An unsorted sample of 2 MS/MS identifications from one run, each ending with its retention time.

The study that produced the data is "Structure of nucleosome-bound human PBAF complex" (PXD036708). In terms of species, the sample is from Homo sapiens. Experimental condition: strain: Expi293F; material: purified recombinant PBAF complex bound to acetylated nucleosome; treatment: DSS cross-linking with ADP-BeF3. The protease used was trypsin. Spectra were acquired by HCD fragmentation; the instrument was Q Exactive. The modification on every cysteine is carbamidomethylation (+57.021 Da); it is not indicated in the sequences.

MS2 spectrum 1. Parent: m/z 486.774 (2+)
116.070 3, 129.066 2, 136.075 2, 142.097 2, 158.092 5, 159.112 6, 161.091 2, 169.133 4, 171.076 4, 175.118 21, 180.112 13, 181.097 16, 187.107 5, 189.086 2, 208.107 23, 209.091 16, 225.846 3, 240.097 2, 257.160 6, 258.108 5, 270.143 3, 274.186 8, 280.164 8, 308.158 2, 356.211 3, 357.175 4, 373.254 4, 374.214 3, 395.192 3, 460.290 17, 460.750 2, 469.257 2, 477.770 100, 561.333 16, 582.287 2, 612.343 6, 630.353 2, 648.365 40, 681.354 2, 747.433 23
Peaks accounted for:
  175.118 y1 +R
  274.186 y2 +V
  373.254 y3 +V
  460.290 y4 +S
  561.333 y5 +T
  648.365 y6 +S
  747.433 y7 +V
  158.092 y1-NH3
  257.160 y2-NH3
  630.353 y6-H2O
  208.107 b2-H2O
  209.091 b2-NH3
  308.158 b3-NH3
  395.192 b4-NH3
  582.287 b6-H2O
  681.354 b7-H2O
  477.770 precursor-H2O++
  159.112 internal VS-CO
  161.091 internal ST-CO
  171.076 internal ST-H2O
  187.107 internal VS
  189.086 internal ST
Hits:
* QPVSTSVVR, 99%
Elution time: 95.3 minutes

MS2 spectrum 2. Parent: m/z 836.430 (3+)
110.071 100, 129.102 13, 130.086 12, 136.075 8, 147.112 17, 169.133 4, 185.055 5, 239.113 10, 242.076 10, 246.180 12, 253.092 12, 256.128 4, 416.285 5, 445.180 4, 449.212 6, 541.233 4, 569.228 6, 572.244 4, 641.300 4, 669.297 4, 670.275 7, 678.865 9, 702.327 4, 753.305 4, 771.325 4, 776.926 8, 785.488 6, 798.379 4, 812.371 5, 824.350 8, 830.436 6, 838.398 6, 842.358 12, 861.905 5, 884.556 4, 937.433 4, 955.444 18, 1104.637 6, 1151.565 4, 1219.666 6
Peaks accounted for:
  147.112 y1 +K
  246.180 y2 +V
  416.285 y4 +GI
  785.488 y7 +LQQ
  884.556 y8 +V
  1104.637 y10 +GY
  1219.666 y11 +D
  678.865 y12++ +H
  776.926 y14++ +PV
  569.228 b6
  670.275 b7 +T
  771.325 b8 +T
  842.358 b9 +A
  955.444 b10 +I
  1151.565 b12 +PV
  702.327 b14++ +HD
  812.371 b16++ +GY
  861.905 b17++ +V
  129.102 y1-H2O
  130.086 y1-NH3
  185.055 b2-H2O
  242.076 b3-H2O
  824.350 b9-H2O
  937.433 b10-H2O
  541.233 a6
  239.113 internal TH
  253.092 internal HD
  449.212 internal PVHD
  669.297 internal PVHDGY
  110.071 Imm-H
  136.075 Imm-Y
Hits:
* DSGATHTTAIPVHDGYVLQQGIVK, 99%
Elution time: 72.5 minutes